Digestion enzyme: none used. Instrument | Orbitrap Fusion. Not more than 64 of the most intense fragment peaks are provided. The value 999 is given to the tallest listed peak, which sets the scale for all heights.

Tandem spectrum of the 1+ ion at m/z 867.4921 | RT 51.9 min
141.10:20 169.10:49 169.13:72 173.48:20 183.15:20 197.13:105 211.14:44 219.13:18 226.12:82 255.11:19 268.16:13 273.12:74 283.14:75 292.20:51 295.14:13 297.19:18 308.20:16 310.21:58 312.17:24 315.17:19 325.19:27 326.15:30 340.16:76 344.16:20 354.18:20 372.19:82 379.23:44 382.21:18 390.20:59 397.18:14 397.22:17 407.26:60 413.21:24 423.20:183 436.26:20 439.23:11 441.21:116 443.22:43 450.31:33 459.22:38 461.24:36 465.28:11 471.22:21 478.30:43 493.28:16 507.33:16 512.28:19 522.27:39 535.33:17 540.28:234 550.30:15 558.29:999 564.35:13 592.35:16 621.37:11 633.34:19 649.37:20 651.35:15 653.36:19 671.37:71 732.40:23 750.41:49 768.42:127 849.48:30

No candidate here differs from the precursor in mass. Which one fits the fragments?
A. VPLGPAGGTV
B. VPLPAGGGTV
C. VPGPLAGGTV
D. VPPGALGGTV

Answer: B

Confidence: firm
Ion assignments:
  169.10 int(PA)
  169.13 a2
  183.15 int(PL-CO)
  197.13 b2
  211.14 int(PL)
  219.13 y2
  226.12 int(PAG)
  273.12 int(GGGT)
  283.14 int(PAGG)
  308.20 int(PLP)
  310.21 b3
  315.17 y4-H2O
  340.16 int(PAGGG)
  372.19 y5-H2O
  379.23 int(PLPA)
  390.20 y5
  407.26 b4
  436.26 int(PLPAG)
  441.21 int(PAGGGT)
  443.22 y6-H2O
  450.31 a5
  461.24 y6
  478.30 b5
  493.28 int(PLPAGG)
  507.33 a6
  535.33 b6
  540.28 y7-H2O
  558.29 y7
  564.35 a7
  592.35 b7
  621.37 a8
  649.37 b8
  653.36 y8-H2O
  671.37 y8
  732.40 b9-H2O
  750.41 b9
  768.42 y9
  849.48 parent-H2O